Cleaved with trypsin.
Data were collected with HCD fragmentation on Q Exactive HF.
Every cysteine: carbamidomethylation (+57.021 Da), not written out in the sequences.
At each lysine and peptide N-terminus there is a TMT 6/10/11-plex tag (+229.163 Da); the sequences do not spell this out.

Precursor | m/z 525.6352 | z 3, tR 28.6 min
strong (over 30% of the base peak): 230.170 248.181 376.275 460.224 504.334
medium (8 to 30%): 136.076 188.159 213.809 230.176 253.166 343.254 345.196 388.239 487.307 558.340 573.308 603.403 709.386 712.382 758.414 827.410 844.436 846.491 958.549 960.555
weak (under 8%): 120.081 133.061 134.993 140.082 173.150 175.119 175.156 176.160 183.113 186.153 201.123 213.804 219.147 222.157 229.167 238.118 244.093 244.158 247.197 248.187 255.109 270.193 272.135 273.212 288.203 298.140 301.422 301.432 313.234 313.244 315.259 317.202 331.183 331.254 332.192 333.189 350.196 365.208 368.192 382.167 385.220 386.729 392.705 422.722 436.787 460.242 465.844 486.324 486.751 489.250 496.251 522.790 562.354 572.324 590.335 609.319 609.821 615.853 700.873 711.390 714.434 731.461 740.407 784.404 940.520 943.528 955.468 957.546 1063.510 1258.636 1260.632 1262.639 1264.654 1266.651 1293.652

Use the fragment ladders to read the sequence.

The precursor at m/z 525.6352, charge 3+, has a neutral mass of 1573.884 Da.

y series, C-terminal residue first, counted from water plus a proton (19.018):
y1 376.275: +357.257 = K(+229.16)
y2 504.334: +128.059 = Q
y3 603.403: +99.069 = V
y4 731.461: +128.058 = Q
y5 846.491: +115.030 = D
Mass difference, last y ion to MH+: 728.40 = an unresolved gap

Reading the b ions from the N-terminus, with a proton (1.007) as the start:
b1 345.196: +344.189 = D with the terminal +229.16
b2 460.224: +115.028 = D
b3 573.308: +113.084 = L/I
b5 844.436: +271.128 = possibly D + R (order not shown)

Across the two ladders, b 573.308 to the complement of y 846.491: 156.10 = R

So the match is DDLRDQVQK, and its mass works out to 1573.883 Da. The ladders do not distinguish L from I.

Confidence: very strong, 99%
Interpreted peaks: y1 = 376.275; y2 = 504.334; y3 = 603.403; y4 = 731.461; y5 = 846.491; y7++ = 558.340; y8++ = 615.853; b1 = 345.196; b2 = 460.224; b3 = 573.308; b4++ = 365.208; b5 = 844.436; b5++ = 422.722; b6++ = 486.751; y2-H2O = 486.324; y2-NH3 = 487.307; y2-NH3++ = 244.158; y4-NH3 = 714.434; b4-NH3 = 712.382; b5-NH3 = 827.410; b6-NH3 = 955.468; a1 = 317.202; internal DQ = 244.093; internal LR = 270.193; internal RD = 272.135; internal DLR = 385.220; tag ion = 230.170